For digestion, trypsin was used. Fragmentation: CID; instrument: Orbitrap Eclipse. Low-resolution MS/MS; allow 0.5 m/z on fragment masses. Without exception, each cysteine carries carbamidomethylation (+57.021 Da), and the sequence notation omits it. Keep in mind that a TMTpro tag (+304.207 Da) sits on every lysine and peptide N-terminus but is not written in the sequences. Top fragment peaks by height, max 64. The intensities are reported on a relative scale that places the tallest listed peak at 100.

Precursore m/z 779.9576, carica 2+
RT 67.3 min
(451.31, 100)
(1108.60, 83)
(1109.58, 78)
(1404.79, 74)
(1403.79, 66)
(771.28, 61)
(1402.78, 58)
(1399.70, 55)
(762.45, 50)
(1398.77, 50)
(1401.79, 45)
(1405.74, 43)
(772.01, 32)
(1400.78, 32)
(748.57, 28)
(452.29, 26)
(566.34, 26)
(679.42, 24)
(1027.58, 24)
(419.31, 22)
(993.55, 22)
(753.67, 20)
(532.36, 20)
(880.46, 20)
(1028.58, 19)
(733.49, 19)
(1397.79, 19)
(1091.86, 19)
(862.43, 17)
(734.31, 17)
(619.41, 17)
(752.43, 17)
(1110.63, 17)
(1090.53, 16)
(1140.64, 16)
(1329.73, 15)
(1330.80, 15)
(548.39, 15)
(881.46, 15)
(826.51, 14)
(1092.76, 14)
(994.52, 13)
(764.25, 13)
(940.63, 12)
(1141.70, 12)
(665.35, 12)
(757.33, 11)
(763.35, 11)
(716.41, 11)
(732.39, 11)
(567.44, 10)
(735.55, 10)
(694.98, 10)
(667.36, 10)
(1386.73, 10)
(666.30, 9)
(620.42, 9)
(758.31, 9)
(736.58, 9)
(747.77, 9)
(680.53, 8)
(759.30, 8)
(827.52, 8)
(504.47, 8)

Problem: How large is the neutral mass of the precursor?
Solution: 1557.901 Da, found by subtracting 1.00728 from the m/z and multiplying the difference by 2.

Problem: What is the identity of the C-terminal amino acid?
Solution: K = lysine.

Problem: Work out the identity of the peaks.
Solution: 419.31 (b_1), 451.31 (y_1), 452.29 (y_1 isotope), 504.47 (a_2), 532.36 (b_2), 566.34 (y_2), 567.44 (y_2 isotope), 619.41 (b_3), 620.42 (b_3 isotope), 679.42 (y_3), 680.53 (y_3 isotope), 716.41 (b_4-NH3), 733.49 (b_4), 771.28 (p-H2O++), 826.51 (y_4), 827.52 (y_4 isotope), 862.43 (b_5-H2O), 880.46 (b_5), 940.63 (y_5), 993.55 (b_6), 994.52 (b_6 isotope), 1027.58 (y_6), 1028.58 (y_6 isotope), 1090.53 (b_7-H2O), 1108.60 (b_7), 1140.64 (y_7), 1141.70 (y_7 isotope)

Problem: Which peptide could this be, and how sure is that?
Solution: NLSNFLDK, probability 99%

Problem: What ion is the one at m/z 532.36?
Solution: Peak at m/z 532.36, assigned b_2: the first 2 residues (NL), charge 1+.